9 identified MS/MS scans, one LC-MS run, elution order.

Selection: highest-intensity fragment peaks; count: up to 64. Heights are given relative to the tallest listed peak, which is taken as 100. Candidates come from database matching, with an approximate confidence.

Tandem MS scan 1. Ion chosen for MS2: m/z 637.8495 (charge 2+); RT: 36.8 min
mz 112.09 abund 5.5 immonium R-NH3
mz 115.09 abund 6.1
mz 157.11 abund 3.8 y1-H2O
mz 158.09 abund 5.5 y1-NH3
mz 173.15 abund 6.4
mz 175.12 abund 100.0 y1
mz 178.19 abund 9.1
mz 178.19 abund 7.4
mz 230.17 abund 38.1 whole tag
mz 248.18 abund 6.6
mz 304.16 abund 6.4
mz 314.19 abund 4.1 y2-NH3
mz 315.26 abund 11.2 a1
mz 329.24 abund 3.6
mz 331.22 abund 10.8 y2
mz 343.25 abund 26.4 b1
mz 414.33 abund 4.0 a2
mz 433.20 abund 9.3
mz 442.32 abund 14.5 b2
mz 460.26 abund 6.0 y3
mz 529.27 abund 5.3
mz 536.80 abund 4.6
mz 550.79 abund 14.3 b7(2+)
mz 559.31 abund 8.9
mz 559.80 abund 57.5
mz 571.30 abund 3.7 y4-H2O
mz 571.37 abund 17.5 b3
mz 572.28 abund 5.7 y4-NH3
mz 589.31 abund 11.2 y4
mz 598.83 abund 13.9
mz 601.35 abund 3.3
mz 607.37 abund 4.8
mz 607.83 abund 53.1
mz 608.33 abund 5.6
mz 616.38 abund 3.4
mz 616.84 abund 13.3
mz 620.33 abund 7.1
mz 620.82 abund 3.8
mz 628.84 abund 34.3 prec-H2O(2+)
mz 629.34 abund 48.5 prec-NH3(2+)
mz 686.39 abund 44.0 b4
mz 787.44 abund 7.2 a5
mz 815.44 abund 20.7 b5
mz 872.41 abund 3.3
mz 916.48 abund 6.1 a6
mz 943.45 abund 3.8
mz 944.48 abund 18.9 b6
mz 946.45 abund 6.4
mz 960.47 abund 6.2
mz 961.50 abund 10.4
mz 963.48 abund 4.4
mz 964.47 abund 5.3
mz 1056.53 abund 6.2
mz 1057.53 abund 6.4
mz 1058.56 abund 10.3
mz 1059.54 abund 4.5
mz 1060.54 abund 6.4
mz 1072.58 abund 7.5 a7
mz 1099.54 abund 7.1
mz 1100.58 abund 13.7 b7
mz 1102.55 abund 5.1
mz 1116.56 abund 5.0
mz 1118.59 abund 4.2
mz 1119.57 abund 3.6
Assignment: (tmt)-LVEDEERR
Estimated probability: 99%
Calculated monoisotopic mass: 1273.6829 Da
Precursor error: +1.2 ppm
Share of listed intensity explained: 59%
Backbone bonds with an ion: 7 of 7

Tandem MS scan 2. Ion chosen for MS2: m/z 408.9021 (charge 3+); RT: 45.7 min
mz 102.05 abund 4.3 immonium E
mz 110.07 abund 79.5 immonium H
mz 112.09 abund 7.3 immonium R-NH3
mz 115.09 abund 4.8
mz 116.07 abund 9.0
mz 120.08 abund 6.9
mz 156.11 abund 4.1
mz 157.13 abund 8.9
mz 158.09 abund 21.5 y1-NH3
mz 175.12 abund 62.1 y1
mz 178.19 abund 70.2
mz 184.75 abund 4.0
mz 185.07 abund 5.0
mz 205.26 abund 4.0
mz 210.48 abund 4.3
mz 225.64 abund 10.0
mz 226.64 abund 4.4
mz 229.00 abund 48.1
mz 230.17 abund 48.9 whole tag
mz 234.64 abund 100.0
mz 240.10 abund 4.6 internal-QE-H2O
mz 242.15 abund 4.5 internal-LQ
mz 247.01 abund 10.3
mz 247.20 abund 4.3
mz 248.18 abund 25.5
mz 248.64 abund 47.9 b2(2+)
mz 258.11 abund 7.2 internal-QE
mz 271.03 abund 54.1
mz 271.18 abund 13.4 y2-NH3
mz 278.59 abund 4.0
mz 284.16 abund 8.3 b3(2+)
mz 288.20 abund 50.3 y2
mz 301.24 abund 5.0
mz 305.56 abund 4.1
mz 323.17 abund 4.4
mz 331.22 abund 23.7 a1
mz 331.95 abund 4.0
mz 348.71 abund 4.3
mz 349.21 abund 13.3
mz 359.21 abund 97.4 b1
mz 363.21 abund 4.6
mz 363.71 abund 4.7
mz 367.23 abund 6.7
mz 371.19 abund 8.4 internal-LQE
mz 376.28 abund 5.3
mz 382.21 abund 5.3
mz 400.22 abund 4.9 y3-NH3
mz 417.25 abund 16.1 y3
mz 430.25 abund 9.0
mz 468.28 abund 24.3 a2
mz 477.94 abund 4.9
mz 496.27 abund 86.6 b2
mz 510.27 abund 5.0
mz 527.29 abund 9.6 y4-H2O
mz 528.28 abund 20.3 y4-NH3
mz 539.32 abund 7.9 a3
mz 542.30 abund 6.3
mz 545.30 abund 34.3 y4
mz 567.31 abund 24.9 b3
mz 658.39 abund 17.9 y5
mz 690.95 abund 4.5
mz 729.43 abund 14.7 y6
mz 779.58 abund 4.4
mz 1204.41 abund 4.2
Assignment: (tmt)-EHALQELR
Estimated probability: 99%
Calculated monoisotopic mass: 1223.6825 Da
Precursor error: +1.6 ppm
Share of listed intensity explained: 61%
Backbone bonds with an ion: 7 of 7

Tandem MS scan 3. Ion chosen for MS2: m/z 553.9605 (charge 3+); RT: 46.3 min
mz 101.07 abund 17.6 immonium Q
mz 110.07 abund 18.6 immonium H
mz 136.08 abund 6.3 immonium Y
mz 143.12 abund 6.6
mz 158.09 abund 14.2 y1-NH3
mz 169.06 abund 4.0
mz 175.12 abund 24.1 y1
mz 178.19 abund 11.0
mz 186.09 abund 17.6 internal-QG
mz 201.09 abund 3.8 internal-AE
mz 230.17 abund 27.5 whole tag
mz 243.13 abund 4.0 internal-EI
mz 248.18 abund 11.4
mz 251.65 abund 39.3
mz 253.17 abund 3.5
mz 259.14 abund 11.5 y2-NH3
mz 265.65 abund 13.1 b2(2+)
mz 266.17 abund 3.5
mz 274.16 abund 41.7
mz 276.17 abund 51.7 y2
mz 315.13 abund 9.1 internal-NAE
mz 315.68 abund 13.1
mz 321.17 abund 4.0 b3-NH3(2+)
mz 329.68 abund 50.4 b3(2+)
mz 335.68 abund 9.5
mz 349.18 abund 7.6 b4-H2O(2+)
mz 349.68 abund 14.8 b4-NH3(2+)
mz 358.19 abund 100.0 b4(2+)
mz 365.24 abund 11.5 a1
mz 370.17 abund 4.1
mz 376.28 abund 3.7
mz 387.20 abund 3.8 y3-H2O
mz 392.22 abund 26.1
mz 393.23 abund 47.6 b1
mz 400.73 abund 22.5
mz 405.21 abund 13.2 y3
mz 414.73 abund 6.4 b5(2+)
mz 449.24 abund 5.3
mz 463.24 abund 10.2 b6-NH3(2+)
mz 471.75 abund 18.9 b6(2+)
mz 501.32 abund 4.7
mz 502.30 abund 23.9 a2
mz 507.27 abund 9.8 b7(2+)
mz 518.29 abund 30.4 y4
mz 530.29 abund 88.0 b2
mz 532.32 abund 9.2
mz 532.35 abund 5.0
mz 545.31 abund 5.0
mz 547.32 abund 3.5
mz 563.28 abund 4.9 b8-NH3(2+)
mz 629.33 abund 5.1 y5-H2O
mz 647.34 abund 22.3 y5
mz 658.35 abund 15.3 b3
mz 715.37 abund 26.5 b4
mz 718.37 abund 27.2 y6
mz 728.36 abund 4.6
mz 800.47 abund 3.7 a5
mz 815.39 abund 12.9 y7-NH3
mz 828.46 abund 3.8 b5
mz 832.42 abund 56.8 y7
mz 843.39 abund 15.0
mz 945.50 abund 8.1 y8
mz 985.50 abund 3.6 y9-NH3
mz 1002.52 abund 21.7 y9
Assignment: (tmt)-YHQGINAEIETR
Estimated probability: 99%
Calculated monoisotopic mass: 1658.8579 Da
Precursor error: +1.1 ppm
Share of listed intensity explained: 78%
Backbone bonds with an ion: 11 of 11

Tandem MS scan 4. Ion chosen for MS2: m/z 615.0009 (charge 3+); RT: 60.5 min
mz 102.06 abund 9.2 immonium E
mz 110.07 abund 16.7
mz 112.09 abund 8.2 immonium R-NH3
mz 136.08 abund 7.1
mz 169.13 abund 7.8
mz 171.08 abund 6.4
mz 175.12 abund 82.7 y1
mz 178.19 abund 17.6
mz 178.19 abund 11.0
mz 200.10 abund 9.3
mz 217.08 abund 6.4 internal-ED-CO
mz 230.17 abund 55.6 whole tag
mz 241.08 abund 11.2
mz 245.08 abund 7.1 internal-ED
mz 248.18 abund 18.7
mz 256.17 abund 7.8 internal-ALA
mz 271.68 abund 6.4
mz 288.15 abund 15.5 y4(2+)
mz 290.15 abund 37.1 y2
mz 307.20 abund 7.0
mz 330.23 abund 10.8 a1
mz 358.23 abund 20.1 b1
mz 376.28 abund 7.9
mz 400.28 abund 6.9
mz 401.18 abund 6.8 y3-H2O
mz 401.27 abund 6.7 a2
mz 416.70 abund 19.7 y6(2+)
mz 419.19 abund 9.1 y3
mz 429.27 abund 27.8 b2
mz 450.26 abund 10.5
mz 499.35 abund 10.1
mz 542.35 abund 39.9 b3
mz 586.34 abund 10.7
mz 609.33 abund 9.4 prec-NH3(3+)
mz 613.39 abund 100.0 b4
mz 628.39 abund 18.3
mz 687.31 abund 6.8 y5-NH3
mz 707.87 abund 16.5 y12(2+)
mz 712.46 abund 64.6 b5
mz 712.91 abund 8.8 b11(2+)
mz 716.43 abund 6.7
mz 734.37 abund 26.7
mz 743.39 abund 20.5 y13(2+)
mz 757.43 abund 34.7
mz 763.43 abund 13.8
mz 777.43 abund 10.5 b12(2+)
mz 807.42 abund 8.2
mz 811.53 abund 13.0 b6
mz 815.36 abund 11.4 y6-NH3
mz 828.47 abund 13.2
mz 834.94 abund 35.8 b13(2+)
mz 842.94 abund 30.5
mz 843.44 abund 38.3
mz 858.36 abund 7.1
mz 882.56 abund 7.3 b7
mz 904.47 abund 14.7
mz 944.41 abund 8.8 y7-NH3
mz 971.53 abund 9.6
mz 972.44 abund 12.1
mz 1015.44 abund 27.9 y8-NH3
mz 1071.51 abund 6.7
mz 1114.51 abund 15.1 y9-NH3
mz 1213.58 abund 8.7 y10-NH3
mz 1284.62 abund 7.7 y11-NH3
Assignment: (tmt)-QALAVVAEQEREDR
Estimated probability: 99%
Calculated monoisotopic mass: 1841.9798 Da
Precursor error: +0.6 ppm
Share of listed intensity explained: 65%
Backbone bonds with an ion: 12 of 13

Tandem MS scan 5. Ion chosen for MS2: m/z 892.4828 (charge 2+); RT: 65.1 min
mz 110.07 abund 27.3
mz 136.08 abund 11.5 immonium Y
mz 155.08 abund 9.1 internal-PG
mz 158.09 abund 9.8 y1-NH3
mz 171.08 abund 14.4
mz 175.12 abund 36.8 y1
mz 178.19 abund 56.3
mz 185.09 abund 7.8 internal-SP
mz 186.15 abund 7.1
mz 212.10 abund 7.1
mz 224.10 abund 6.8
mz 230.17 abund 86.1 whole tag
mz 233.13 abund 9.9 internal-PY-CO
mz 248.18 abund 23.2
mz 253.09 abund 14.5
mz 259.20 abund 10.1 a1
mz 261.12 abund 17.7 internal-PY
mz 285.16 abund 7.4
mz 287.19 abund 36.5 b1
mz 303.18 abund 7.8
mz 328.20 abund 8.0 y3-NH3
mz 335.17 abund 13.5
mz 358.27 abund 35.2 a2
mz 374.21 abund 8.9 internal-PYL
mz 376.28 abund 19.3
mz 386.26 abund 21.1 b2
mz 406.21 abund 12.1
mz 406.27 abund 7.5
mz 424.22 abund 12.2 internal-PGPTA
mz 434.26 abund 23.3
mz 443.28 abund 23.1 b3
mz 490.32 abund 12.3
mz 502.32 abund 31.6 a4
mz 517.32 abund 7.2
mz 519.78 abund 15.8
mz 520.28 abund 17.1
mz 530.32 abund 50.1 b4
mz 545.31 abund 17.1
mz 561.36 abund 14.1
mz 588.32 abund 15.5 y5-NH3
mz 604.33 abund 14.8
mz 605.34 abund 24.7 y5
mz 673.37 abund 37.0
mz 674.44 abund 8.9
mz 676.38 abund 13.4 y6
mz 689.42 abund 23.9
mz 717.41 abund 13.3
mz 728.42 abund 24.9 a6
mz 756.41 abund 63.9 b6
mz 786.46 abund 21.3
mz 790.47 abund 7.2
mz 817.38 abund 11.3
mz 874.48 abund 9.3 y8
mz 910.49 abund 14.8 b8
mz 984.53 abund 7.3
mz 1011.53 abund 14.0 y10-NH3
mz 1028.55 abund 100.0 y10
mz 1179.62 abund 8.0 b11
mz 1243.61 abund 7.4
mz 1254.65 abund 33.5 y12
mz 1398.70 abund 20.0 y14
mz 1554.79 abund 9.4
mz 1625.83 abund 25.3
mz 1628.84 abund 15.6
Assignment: (tmt)-GVGSPEPGPTAPYLGR
Estimated probability: 99%
Calculated monoisotopic mass: 1782.9467 Da
Precursor error: +2.4 ppm
Share of listed intensity explained: 59%
Backbone bonds with an ion: 9 of 15

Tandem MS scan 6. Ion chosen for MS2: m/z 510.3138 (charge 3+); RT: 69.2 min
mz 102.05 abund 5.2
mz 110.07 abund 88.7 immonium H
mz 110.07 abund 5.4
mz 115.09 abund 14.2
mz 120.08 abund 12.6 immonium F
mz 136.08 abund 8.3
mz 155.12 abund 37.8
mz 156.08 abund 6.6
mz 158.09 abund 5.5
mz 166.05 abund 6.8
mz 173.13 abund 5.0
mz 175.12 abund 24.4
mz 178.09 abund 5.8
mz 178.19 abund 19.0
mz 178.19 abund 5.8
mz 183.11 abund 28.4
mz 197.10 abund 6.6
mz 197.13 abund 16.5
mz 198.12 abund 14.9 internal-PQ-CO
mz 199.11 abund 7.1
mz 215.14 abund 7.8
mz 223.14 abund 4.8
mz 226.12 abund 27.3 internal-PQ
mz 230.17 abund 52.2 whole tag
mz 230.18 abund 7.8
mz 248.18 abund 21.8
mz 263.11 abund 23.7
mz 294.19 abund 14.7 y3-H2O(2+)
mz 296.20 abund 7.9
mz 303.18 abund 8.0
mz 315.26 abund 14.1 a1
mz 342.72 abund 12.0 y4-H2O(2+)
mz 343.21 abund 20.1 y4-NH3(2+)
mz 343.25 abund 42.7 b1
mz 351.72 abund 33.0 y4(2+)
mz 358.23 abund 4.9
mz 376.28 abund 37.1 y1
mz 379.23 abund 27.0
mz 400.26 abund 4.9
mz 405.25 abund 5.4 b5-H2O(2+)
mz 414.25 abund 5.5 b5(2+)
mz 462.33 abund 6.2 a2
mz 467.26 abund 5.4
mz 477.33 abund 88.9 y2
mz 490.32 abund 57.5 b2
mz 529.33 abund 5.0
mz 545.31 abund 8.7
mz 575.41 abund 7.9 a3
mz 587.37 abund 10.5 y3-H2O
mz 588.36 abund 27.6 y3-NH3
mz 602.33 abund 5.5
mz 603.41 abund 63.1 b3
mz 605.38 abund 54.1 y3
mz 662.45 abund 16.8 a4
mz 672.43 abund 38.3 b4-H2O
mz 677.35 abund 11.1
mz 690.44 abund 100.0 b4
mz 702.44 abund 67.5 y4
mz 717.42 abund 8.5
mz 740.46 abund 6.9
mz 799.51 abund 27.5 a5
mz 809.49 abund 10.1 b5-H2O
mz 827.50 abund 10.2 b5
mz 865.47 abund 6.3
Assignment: (tmt)-LFLSHPQTK(tmt)
Estimated probability: 99%
Calculated monoisotopic mass: 1527.9179 Da
Precursor error: +1.1 ppm
Share of listed intensity explained: 72%
Backbone bonds with an ion: 8 of 8

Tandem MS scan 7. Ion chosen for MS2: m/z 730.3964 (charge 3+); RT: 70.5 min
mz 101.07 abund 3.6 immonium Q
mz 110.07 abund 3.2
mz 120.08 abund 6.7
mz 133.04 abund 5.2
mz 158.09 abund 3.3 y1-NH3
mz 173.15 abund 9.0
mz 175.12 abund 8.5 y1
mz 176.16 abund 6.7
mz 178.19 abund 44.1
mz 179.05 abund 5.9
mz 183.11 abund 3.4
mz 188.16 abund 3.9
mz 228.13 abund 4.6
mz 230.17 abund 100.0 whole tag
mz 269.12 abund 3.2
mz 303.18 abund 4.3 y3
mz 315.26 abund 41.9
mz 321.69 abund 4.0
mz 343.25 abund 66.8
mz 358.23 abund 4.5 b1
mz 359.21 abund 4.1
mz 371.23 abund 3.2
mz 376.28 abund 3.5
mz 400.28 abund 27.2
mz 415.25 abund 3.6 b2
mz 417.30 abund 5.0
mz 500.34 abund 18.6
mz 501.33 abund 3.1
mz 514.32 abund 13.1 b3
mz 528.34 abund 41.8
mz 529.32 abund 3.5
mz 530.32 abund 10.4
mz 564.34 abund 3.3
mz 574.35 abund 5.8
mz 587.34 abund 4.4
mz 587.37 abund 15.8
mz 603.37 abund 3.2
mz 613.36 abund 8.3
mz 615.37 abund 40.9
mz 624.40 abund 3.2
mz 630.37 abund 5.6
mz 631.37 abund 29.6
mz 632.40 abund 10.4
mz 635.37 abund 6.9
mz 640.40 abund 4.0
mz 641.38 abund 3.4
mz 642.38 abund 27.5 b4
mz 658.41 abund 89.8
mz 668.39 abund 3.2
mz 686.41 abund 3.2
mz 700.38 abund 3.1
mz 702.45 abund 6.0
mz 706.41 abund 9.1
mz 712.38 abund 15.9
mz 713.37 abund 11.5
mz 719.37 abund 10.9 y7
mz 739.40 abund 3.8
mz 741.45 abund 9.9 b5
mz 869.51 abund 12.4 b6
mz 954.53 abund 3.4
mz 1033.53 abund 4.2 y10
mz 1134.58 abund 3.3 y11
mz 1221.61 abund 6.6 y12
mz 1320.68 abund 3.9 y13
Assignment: (tmt)-QGVQVQVSTSNISSLEGAR
Estimated probability: 90%
Calculated monoisotopic mass: 2188.1651 Da
Precursor error: +1.1 ppm
Share of listed intensity explained: 26%
Backbone bonds with an ion: 12 of 18

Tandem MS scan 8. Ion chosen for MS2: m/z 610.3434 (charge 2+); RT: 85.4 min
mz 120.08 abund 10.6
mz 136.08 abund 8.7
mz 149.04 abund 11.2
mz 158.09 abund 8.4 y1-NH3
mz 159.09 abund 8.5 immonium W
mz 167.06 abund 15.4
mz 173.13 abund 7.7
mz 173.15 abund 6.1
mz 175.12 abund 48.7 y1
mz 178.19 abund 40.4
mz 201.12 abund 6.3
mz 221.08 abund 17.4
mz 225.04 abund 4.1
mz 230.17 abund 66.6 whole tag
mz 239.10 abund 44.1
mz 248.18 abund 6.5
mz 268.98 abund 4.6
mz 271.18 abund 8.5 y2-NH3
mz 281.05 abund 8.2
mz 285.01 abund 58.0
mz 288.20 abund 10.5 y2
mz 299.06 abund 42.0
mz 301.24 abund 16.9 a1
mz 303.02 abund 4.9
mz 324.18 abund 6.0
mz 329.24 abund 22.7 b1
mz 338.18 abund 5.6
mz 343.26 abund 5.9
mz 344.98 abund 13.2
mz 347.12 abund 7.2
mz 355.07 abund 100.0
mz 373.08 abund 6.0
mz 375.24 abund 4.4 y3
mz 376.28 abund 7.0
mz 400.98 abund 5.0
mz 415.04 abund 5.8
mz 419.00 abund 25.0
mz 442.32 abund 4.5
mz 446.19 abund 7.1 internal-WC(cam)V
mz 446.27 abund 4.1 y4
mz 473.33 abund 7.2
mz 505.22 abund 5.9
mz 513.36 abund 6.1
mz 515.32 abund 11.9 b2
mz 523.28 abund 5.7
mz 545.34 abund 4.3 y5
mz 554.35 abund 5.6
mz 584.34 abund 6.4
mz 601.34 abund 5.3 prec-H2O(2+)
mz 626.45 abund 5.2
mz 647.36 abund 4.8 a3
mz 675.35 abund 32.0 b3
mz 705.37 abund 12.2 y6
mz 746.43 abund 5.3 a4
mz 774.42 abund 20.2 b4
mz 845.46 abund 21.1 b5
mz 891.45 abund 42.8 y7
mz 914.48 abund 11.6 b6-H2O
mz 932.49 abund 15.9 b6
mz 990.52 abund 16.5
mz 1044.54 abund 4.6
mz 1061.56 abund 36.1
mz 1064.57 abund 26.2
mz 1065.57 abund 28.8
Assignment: (tmt)-VWC(cam)VASLR
Estimated probability: 99%
Calculated monoisotopic mass: 1218.6746 Da
Precursor error: -1.9 ppm
Share of listed intensity explained: 38%
Backbone bonds with an ion: 7 of 7

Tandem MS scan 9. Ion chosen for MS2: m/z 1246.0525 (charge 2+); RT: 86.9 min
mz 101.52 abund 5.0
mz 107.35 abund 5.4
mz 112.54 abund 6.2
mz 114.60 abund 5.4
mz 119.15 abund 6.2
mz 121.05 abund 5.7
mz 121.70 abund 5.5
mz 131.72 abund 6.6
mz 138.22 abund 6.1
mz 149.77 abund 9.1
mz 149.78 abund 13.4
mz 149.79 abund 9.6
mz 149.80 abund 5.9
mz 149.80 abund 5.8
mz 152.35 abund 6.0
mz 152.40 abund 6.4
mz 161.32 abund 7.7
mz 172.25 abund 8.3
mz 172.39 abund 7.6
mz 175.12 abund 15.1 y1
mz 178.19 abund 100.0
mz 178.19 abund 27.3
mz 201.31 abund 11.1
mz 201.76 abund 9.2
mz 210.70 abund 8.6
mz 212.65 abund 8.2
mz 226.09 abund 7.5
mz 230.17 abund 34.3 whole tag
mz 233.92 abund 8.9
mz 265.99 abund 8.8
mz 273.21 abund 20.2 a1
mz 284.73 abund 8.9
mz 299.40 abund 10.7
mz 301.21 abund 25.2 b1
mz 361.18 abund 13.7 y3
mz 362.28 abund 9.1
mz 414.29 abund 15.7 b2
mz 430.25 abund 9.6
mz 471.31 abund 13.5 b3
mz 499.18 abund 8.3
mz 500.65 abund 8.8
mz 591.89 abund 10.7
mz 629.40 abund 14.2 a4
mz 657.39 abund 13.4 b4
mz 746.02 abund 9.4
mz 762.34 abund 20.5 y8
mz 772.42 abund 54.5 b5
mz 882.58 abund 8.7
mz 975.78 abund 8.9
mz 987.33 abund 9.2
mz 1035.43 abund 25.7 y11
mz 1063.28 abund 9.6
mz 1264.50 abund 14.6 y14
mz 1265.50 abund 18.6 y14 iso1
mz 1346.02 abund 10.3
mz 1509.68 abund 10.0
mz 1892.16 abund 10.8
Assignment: (tmt)-ALGWDWGPDGGDSGEGSAGEGER
Estimated probability: 90%
Calculated monoisotopic mass: 2490.0887 Da
Precursor error: +0.7 ppm
Share of listed intensity explained: 39%
Backbone bonds with an ion: 10 of 22

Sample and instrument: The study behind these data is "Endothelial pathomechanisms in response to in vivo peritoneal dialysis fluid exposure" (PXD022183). Biological source: Homo sapiens. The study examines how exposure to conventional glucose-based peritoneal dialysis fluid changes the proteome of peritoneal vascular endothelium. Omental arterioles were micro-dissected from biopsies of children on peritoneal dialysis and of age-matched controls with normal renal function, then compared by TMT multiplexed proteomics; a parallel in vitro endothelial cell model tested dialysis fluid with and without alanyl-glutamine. Micro-dissected arteriolar rings lysed in urea/thiourea/CHAPS buffer, FASP tryptic digestion, TMT 10-plex labelling, pooled, high-pH reverse-phase offline fractionation, low-pH nano-LC-MS/MS with data-dependent top-15 HCD on Orbitrap. The sample was digested using trypsin. MS instrument: Q Exactive | fragmentation: HCD.